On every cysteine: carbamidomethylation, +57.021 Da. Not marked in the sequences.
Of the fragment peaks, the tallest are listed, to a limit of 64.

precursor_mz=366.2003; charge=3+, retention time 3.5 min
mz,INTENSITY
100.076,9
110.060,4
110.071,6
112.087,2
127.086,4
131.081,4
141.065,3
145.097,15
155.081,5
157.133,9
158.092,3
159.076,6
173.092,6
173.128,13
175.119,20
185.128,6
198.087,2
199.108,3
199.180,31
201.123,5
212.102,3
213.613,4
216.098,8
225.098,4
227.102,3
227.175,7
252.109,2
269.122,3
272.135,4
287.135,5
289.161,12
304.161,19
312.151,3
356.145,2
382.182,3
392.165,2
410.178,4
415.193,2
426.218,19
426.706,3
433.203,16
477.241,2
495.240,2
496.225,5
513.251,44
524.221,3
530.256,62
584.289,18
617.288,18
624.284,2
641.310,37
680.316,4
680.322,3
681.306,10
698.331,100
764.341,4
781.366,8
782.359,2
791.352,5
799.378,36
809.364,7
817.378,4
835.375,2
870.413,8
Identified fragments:
m/z 175.119: y1+ +R
m/z 289.161: y2+ +N
m/z 426.218: y3+ +H
m/z 213.613: y3++
m/z 513.251: y4+ +S
m/z 584.289: y5+ +A
m/z 641.310: y6+ +G
m/z 698.331: y7+ +G
m/z 799.378: y8+ +T
m/z 870.413: y9+ +A
m/z 227.175: b2+ +IL
m/z 158.092: y1-NH3+
m/z 272.135: y2-NH3+
m/z 495.240: y4-H2O+
m/z 496.225: y4-NH3+
m/z 624.284: y6-NH3+
m/z 312.151: y6-H2O++
m/z 680.322: y7-H2O+
m/z 681.306: y7-NH3+
m/z 781.366: y8-H2O+
m/z 782.359: y8-NH3+
m/z 426.706: y9-H2O++
m/z 199.180: a2+
m/z 131.081: int(TG-CO)
m/z 141.065: int(TG-H2O)
m/z 145.097: int(AT-CO)
m/z 155.081: int(AT-H2O)
m/z 157.133: int(LA-CO)
m/z 159.076: int(TG)
m/z 173.092: int(AT)
m/z 185.128: int(LA)
m/z 198.087: int(TGG-H2O)
m/z 216.098: int(TGG)
m/z 225.098: int(SH)
m/z 252.109: int(HN)
m/z 287.135: int(ATGG)
m/z 410.178: int(ASHN)
m/z 110.071: H immonium
m/z 112.087: R-NH3 immonium
Possible sequences:
1. ILATGGASHNR (0.99)
Mods: none
Chemical formula: C45H77N17O15
Monoisotopic mass: 1095.5785 Da
Mass error: +0.5 ppm
Intensity explained: 70%
Backbone bonds with an ion: 9 of 10
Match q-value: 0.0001
Stretches of unproven order: none

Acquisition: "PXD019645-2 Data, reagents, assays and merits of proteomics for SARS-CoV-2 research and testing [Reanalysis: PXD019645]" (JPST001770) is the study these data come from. The digest was prepared with trypsin. Instrument of acquisition: Orbitrap Fusion Lumos.